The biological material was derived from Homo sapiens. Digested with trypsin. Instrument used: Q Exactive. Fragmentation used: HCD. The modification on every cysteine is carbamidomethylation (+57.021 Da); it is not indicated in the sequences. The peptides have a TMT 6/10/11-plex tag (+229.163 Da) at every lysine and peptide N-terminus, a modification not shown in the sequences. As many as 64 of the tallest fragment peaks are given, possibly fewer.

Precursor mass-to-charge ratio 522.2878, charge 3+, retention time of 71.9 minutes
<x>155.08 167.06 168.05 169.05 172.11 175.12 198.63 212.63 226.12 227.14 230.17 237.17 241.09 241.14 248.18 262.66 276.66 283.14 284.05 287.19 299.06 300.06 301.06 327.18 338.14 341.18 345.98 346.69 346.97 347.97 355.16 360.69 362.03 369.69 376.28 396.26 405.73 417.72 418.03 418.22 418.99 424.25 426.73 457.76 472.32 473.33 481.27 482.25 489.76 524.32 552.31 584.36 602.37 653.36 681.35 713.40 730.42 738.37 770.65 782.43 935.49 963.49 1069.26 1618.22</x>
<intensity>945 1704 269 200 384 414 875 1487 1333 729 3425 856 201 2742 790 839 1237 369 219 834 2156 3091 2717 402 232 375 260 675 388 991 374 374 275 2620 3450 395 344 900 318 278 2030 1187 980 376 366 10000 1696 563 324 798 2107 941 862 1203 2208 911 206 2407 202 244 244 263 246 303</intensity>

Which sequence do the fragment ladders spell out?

For the precursor at m/z 522.2878 in charge state 3+, the neutral mass is 1563.842 Da.

Starting from water plus a proton (19.018), the y series reads from the C-terminus:
y1 376.28: +357.26 = K(+229.16)
y2 473.33: +97.05 = P
y3 602.37: +129.04 = E
y4 730.42: +128.05 = Q
Difference between MH+ and the last y ion: 834.43 = an unresolved gap

b series, read from the N-terminus, starting from a proton (1.007):
b1 287.19: +286.18 = G with the terminal +229.16
b2 424.25: +137.06 = H
b3 481.27: +57.02 = G
b4 552.31: +71.04 = A
b5 681.35: +129.04 = E
b6 738.37: +57.02 = G
b8 963.49: +225.12 = perhaps P + Q (order unknown)
Remaining mass between the last b ion and MH+ - H2O: 583.35 = an unresolved gap

From b 738.37, y 730.42 and the neutral mass: 97.07 = P

The peptide assignment is GHGAEGPQEPK, for which the calculated mass is 1563.841 Da.

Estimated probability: 0.99
Peak identities:
| m/z | ion |
|---|---|
| 376.28 | y(1) |
| 473.33 | y(2) |
| 237.17 | y(2)++ |
| 602.37 | y(3) |
| 730.42 | y(4) |
| 287.19 | b(1) |
| 424.25 | b(2) |
| 212.63 | b(2)++ |
| 481.27 | b(3) |
| 241.14 | b(3)++ |
| 552.31 | b(4) |
| 276.66 | b(4)++ |
| 681.35 | b(5) |
| 341.18 | b(5)++ |
| 738.37 | b(6) |
| 369.69 | b(6)++ |
| 418.22 | b(7)++ |
| 963.49 | b(8) |
| 482.25 | b(8)++ |
| 584.36 | y(3)-H2O |
| 713.40 | y(4)-NH3 |
| 405.73 | y(5)-NH3++ |
| 360.69 | b(6)-H2O++ |
| 396.26 | a(2) |
| 524.32 | a(4) |
| 653.36 | a(5) |
| 935.49 | a(8) |
| 155.08 | int. GP |
| 226.12 | int. PQ |
| 283.14 | int. GPQ |
| 355.16 | int. PQE |
| 230.17 | tag ion |